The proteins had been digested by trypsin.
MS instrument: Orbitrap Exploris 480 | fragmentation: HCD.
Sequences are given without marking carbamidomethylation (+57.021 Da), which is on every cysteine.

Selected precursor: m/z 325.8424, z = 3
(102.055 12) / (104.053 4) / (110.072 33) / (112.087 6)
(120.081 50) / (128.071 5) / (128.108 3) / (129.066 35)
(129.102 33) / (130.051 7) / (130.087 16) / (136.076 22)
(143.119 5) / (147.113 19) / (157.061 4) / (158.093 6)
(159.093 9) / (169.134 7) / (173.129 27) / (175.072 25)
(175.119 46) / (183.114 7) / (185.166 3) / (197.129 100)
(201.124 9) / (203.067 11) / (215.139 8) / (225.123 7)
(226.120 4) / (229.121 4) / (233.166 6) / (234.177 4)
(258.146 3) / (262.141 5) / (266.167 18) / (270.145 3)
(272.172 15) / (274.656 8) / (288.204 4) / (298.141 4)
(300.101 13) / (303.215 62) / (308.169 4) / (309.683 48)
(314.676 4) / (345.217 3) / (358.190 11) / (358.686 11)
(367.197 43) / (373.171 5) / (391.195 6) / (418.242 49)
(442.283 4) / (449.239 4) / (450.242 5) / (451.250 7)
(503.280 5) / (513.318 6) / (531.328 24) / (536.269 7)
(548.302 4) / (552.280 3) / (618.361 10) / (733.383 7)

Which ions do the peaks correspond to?
a1+ 102.055
R-NH3 immonium 112.087
y1-NH3+ 158.093
y1+ 175.119
a2+ 215.139
b2-H2O+ 225.123
y4++ 266.167
y2+ 303.215
y5++ 309.683
y6-H2O++ 358.190
y6-NH3++ 358.686
y6++ 367.197
y3+ 418.242
y4-H2O+ 513.318
y4+ 531.328
y5+ 618.361
y6+ 733.383

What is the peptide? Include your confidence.
* EIDSLDKR	99%

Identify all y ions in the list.
y1, y2, y3, y4, y5 and y6.